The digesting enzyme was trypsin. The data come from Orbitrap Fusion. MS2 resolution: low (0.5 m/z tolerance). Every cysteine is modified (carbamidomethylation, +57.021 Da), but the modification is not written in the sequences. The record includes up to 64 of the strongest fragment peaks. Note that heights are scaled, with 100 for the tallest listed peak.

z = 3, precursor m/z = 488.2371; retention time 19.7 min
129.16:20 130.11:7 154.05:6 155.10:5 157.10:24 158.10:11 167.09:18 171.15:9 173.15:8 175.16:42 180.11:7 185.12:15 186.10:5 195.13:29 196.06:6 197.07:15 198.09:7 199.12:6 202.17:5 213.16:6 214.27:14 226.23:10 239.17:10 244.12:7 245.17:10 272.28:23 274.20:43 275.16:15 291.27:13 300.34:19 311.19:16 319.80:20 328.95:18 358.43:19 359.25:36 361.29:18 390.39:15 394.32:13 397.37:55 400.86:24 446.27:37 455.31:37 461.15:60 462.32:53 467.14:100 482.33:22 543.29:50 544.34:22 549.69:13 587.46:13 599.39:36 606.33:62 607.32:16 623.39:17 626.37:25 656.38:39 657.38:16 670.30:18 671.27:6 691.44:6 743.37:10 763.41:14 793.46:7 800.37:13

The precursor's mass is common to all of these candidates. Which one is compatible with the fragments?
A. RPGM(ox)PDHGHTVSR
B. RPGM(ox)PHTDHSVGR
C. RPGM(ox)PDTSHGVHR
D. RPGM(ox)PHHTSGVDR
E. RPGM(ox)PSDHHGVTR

A fits best. The b and y ion matches total 11 for A, 5 for B, 5 for C, 5 for D and 3 for E.

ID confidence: confident, 99%
Ion assignments:
397.37: y7^2
175.16: y1
656.38: y6
599.39: y5
157.10: y1-18
482.33: p-18^3
129.16: a1
300.34: y5^2
328.95: y6^2
361.29: y3
670.30: b6
311.19: b3
657.38: y6 13C
245.17: y2-17
226.23: a2
793.46: y7
244.12: y2-18
671.27: b6 13C